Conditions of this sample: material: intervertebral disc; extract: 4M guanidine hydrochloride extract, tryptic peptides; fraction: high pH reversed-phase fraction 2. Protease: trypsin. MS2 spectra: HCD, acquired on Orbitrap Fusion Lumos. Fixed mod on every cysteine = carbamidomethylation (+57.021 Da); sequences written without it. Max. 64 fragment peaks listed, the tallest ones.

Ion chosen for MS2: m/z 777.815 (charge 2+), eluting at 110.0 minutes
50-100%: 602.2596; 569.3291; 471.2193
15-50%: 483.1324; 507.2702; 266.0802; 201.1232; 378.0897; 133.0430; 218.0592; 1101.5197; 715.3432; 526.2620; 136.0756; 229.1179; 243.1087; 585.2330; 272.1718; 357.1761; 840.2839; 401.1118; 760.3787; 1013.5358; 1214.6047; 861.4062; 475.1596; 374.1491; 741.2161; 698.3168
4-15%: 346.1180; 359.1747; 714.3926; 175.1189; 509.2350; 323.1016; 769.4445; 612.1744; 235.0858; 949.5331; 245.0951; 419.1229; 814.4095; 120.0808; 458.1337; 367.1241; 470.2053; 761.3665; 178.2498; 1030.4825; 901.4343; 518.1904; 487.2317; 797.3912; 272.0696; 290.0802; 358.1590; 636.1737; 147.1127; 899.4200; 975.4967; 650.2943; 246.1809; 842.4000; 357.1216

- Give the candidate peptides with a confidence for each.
  DIQNMIVEECGCS
Certainty: 99%

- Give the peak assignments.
  133.0430 immonium C(cam), 201.1232 a2, 229.1179 b2, 266.0802 y2, 323.1016 y3, 357.1761 b3, 358.1590 internal VEE, 359.1747 internal NMI, 374.1491 internal QNM, 378.0897 internal CGC, 401.1118 internal EEC-H2O, 419.1229 internal EEC, 471.2193 b4, 483.1324 y4, 487.2317 internal IQNM, 518.1904 internal VEEC, 585.2330 b5-NH3, 602.2596 b5, 612.1744 y5, 698.3168 b6-NH3, 715.3432 b6, 741.2161 y6, 797.3912 b7-NH3, 814.4095 b7, 840.2839 y7

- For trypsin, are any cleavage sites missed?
  The peptide contains none.